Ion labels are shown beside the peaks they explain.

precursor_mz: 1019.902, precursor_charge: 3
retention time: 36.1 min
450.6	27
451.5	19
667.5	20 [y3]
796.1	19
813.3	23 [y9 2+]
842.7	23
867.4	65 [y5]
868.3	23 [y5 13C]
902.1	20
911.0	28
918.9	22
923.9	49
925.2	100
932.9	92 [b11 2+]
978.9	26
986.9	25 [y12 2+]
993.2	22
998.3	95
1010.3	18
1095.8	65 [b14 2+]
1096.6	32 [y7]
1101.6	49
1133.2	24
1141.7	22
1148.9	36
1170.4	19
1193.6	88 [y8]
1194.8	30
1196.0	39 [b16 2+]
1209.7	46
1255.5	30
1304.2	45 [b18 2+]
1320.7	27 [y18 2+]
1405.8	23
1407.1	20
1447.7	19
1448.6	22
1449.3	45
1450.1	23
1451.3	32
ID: [iTRAQ8plex]-LLQTPIDM[Oxidation]SLK[iTRAQ8plex]PNDAESEK[iTRAQ8plex]
ID confidence: 75%
Alternatives: [iTRAQ8plex]-LLQTP[Oxidation]IDMSLK[iTRAQ8plex]PNDAESEK[iTRAQ8plex] (20%)
Protein match: Pyruvate decarboxylase isozyme 1 (PDC1, P06169)
Residues: 180-198
Observed mass: 3056.684 Da

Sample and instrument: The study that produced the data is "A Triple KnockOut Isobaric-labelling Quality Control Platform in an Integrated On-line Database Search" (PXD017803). Species: Saccharomyces cerevisiae. The study presents a quality control platform for isobaric-tag (TMTpro) quantification built on a Triple Knock-Out yeast digest standard, in which knockout channels reveal ratio compression from ion interference. Labelled standard digests are acquired with different acquisition methods to compare interference and instrument performance. The peptides result from digestion with trypsin. Fragmentation: CID. Fragments were measured at unit resolution, so match them within 0.5 m/z.